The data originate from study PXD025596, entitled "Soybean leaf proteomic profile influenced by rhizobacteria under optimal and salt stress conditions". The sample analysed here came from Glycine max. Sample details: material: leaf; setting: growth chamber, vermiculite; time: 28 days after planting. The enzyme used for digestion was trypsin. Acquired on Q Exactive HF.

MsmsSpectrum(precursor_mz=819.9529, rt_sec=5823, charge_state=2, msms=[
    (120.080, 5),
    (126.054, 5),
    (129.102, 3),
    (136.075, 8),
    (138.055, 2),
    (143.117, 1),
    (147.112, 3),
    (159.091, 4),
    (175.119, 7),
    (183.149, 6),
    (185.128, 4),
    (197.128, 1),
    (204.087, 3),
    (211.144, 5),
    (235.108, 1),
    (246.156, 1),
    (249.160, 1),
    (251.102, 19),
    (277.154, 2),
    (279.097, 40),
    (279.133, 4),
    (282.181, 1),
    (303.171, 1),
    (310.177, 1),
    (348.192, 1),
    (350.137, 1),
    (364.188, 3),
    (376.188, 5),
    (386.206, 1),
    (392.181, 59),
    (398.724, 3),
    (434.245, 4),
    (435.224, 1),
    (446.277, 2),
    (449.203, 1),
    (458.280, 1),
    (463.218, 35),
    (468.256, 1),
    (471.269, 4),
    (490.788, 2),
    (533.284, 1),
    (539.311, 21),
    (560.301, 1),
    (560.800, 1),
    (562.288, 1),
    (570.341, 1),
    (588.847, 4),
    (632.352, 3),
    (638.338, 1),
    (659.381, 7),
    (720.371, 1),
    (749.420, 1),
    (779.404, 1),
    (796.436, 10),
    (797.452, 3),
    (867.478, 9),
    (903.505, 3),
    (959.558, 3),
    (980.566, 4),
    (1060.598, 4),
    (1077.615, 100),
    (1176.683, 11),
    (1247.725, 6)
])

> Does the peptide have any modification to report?
No, none to report.

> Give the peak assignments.
y_1 +R (175.119), y_2 +A (246.156), y_4 +SL (446.277), y_6 +NV (659.381), y_7 +H (796.436), y_7++ (398.724), y_8 +A (867.478), y_8++ (434.245), y_9 +I (980.566), y_9++ (490.788), y_10 +P (1077.615), y_10++ (539.311), y_11 +V (1176.683), y_11++ (588.847), y_12 +A (1247.725), b_2 +DY (279.097), b_3 +L (392.181), b_4 +A (463.218), b_5 +V (562.288), y_10-NH3 (1060.598), a_2 (251.102), a_3 (364.188), a_4 (435.224), int. PI-CO (183.149), int. LA (185.128), int. VP (197.128), int. PI (211.144), int. YL-CO (249.160), int. YL (277.154), int. PIA (282.181), int. YLA (348.192), int. PIAHN (533.284), int. PIAHNV (632.352), immonium Y (136.075)

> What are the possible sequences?
DYLAVPIAHNVSLAR (99%)